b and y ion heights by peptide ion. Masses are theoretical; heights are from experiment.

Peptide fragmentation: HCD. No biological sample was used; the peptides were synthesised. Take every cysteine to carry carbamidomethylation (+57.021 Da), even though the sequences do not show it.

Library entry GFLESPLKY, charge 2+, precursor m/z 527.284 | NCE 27
182.081 30 y1
205.097 78 b2
304.176 1 y5²⁺
310.176 39 y2
318.181 40 b3
423.260 4 y3
425.239 26 y7²⁺
447.224 10 b4
498.774 4 y8²⁺
520.313 49 y4
534.256 7 b5
607.345 100 y5
631.309 3 b6
736.388 96 y6
744.393 12 b7
849.472 98 y7
872.488 5 b8

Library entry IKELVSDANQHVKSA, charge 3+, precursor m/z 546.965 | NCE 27
177.087 10 y2
242.186 25 b2
305.182 15 y3
371.229 14 b3
392.209 3 y7²⁺
404.250 8 y4
427.728 15 y8²⁺
484.313 4 b4
485.241 4 y9²⁺
528.757 27 y10²⁺
541.309 32 y5
578.291 34 y11²⁺
583.381 6 b5
618.323 4 b11²⁺
634.833 22 y12²⁺
667.857 5 b12²⁺
699.355 100 y13²⁺
731.904 7 b13²⁺
763.402 15 y14²⁺
783.411 6 y7
785.440 4 b7
854.448 3 y8
969.475 8 y9
1056.507 13 y10

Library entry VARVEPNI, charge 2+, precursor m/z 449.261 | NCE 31
132.102 19 y1
171.113 4 b2
246.145 4 y2
278.166 6 b5²⁺
326.692 15 b6²⁺
327.214 11 b3
343.198 12 y3
383.714 3 b7²⁺
426.282 8 b4
555.325 100 b5
652.378 9 b6
727.410 3 y6
766.421 68 b7
798.447 4 y7

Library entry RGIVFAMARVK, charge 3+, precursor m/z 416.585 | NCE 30
147.113 21 y1
237.163 2 y4²⁺
246.181 4 y2
302.684 12 y5²⁺
327.214 35 b3
338.202 9 y6²⁺
402.282 5 y3
411.736 5 y7²⁺
426.282 100 b4
473.319 51 y4
501.787 9 b9²⁺
551.321 2 b10²⁺
573.351 59 b5
604.360 71 y5
644.388 27 b6
675.397 60 y6
775.428 3 b7
822.465 13 y7

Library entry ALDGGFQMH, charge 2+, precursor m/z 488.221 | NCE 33
156.077 68 y1
185.128 50 b2
287.117 56 y2
300.155 12 b3
415.176 15 y3
562.244 12 y4
619.266 15 y5
676.287 50 y6
791.314 100 y7

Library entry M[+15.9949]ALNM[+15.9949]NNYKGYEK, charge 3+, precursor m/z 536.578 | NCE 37
147.113 63 y1
219.080 33 b2
276.155 28 y2
312.671 1 y5²⁺
332.164 16 b3
394.203 2 y6²⁺
439.219 14 y3
451.224 3 y7²⁺
496.240 100 y4
508.246 11 y8²⁺
581.763 17 y9²⁺
593.242 2 b5
624.335 46 y5
638.785 22 y10²⁺
695.327 12 y11²⁺
787.398 28 y6
901.441 18 y7
1015.484 19 y8
1162.520 6 y9

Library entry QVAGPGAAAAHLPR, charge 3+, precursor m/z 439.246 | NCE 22
228.134 11 b2
261.661 6 y4²⁺
272.172 6 y2
297.180 2 y5²⁺
299.171 2 b3
332.698 3 y6²⁺
368.217 8 y7²⁺
385.256 6 y3
403.735 7 y8²⁺
432.246 18 y9²⁺
480.772 78 y10²⁺
509.283 62 y11²⁺
522.315 10 y4
544.802 100 y12²⁺
593.352 7 y5
594.336 6 y13²⁺
664.389 8 y6
735.426 7 y7
806.463 2 y8
863.485 2 y9

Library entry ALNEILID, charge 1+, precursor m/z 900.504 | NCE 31
185.128 10 b2
247.129 5 y2
299.171 29 b3
428.214 100 b4
541.298 52 b5
654.382 22 b6
767.466 3 b7

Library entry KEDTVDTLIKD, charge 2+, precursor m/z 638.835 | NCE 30
258.145 7 b2
262.140 100 y2
373.172 10 b3
375.224 17 y3
395.185 3 b7²⁺
474.219 3 b4
488.308 3 y4
573.288 10 b5
589.356 13 y5
688.315 15 b6
704.383 8 y6
789.362 15 b7
803.451 5 y7
902.447 48 b8
904.499 8 y8
1015.531 57 b9
1019.526 18 y9
1148.568 17 y10

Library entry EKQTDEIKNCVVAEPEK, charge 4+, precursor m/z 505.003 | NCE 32
147.113 14 y1
187.108 2 y3²⁺
258.145 7 b2
276.155 7 y2
336.682 2 y6²⁺
373.208 100 y3
386.203 5 b3
391.869 2 y10³⁺
416.196 1 b10³⁺
487.251 2 b4
502.251 15 y4
543.775 12 b9²⁺
573.288 63 y5
602.278 5 b5
623.790 18 b10²⁺
624.300 13 b16³⁺
643.842 2 y11²⁺
672.356 55 y6
731.321 3 b6
771.425 1 y7
844.405 5 b7
972.500 1 b8

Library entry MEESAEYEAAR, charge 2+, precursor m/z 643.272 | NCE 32
175.119 13 y1
246.156 8 y2
261.090 80 b2
317.193 18 y3
390.133 20 b3
446.236 22 y4
477.165 4 b4
548.202 2 b5
609.299 54 y5
677.245 2 b6
738.342 52 y6
809.379 48 y7
896.411 85 y8
1025.453 100 y9
1154.496 28 y10